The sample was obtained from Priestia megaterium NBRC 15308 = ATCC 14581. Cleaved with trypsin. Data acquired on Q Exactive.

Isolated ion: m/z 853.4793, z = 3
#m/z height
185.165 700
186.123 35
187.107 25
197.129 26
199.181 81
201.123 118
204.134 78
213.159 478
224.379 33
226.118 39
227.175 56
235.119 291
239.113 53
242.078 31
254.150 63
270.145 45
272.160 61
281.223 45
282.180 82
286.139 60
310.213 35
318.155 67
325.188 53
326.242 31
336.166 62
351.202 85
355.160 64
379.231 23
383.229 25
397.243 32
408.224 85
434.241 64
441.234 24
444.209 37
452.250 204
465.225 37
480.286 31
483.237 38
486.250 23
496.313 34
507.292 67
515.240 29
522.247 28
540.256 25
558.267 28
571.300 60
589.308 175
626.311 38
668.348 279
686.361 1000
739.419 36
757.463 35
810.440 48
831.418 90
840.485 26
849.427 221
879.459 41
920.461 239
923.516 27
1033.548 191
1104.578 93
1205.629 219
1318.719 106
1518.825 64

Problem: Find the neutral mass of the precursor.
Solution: Taking the proton mass 1.00728 off the m/z and then multiplying by 3 gives 2557.416 Da.

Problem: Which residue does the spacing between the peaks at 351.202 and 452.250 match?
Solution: The interval measures 101.048 and matches threonine (T), residue mass 101.048.

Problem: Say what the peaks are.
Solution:
- 204.134: y_2 +GK
- 351.202: y_3 +F
- 452.250: y_4 +T
- 589.308: y_5 +H
- 686.361: y_6 +P
- 849.427: y_7 +Y
- 920.461: y_8 +A
- 1033.548: y_9 +I
- 1104.578: y_10 +A
- 1205.629: y_11 +T
- 1318.719: y_12 +L
- 1518.825: y_14 +SL
- 213.159: b_2 +VL
- 326.242: b_3 +I
- 840.485: b_9
- 186.123: y_2-H2O
- 187.107: y_2-NH3
- 434.241: y_4-H2O
- 571.300: y_5-H2O
- 668.348: y_6-H2O
- 831.418: y_7-H2O
- 480.286: b_5-H2O
- 923.516: b_10-H2O
- 185.165: a_2
- 199.181: internal-LI-CO
- 201.123: internal-SL
- 227.175: internal-LI
- 235.119: internal-PH
- 239.113: internal-HT
- 254.150: internal-SLA-H2O
- 272.160: internal-SLA
- 286.139: internal-IGD
- 318.155: internal-PHT-H2O
- 336.166: internal-PHT
- 483.237: internal-PHTF
- 540.256: internal-PHTFG

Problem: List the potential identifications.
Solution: {"VLIGDSLAATVSLLTAIAYPHTFGK": "near certain, 99%"}

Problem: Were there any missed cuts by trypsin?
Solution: Missed cleavages: none.

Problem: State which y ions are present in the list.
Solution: y2, y3, y4, y5, y6, y7, y8, y9, y10, y11, y12 and y14.